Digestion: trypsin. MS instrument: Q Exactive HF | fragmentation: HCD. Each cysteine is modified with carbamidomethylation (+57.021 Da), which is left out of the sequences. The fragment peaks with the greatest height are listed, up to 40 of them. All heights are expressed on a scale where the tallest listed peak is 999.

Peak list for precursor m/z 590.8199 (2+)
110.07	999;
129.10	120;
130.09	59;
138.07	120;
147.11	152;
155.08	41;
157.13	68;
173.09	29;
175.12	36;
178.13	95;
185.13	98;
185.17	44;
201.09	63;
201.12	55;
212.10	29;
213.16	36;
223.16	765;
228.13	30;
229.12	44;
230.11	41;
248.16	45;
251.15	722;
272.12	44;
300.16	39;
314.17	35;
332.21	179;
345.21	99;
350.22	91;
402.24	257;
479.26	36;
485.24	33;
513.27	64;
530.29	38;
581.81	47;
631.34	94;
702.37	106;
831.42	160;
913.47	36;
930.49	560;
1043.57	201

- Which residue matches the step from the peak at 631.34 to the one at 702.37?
  gap=71.03; residue=alanine (A); residue mass=71.04

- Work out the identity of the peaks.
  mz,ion
147.11,y(1) +K
248.16,y(2) +T
345.21,y(3) +P
402.24,y(4) +G
530.29,y(5) +Q
631.34,y(6) +T
702.37,y(7) +A
831.42,y(8) +E
930.49,y(9) +V
1043.57,y(10) +L
251.15,b(2) +HL
350.22,b(3) +V
479.26,b(4) +E
129.10,y(1)-H2O
130.09,y(1)-NH3
513.27,y(5)-NH3
913.47,y(9)-NH3
332.21,b(3)-H2O
223.16,a(2)
581.81,prec-H2O^2
155.08,int GP
173.09,int AT
185.17,int LV-CO
201.09,int EA
201.12,int VE-CO
212.10,int TQ-H2O
213.16,int LV
229.12,int VE
230.11,int TQ
300.16,int VEA
110.07,imm. H

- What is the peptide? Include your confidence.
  {"HLVEATQGPTK": "99%"}

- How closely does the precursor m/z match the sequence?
  Theoretical m/z = 590.8197, thus error = +0.4 ppm.